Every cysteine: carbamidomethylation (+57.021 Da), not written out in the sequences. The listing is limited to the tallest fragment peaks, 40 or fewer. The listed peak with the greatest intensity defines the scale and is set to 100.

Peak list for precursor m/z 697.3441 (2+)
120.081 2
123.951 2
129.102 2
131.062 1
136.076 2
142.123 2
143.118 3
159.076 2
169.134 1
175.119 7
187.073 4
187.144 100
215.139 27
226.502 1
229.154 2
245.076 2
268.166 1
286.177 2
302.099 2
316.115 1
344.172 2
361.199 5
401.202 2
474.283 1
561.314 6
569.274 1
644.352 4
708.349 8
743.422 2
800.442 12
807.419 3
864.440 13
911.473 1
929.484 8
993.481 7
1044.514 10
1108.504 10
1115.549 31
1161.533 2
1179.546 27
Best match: TIADEGVM(+15.99)SLWR
Match probability: 99%
Modified residues: oxidation on M8
Theoretical neutral mass: 1392.6708 Da
Error: +2.1 ppm
Cleavages seen: 10 of 11
Source protein: ADP/ATP translocase (PET9, A0ABP0CNR1)
Residues: 69-80
Residues the ladder does not order: T1-I2
Fragment matches:
175.12: y(1)+
361.20: y(2)+
474.28: y(3)+
561.31: y(4)+
708.35: y(5)+
807.42: y(6)+
864.44: y(7)+
993.48: y(8)+
1108.50: y(9)+
1179.55: y(10)+
215.14: b(2)+
286.18: b(3)+
401.20: b(4)+
344.17: y(2)-NH3+
644.35: y(5)-CH4SO+
743.42: y(6)-CH4SO+
800.44: y(7)-CH4SO+
929.48: y(8)-CH4SO+
1044.51: y(9)-CH4SO+
1115.55: y(10)-CH4SO+
1161.53: y(10)-H2O+
268.17: b(3)-H2O+
187.14: a(2)+
159.08: int AD-CO
187.07: int AD
245.08: int DE
302.10: int DEG
316.12: int ADE

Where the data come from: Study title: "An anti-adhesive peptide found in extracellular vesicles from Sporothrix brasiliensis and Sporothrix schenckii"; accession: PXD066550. Derived from Sporothrix sp. The sample was digested using trypsin. The mass spectrometer used was Orbitrap Exploris 480, with HCD as the fragmentation method.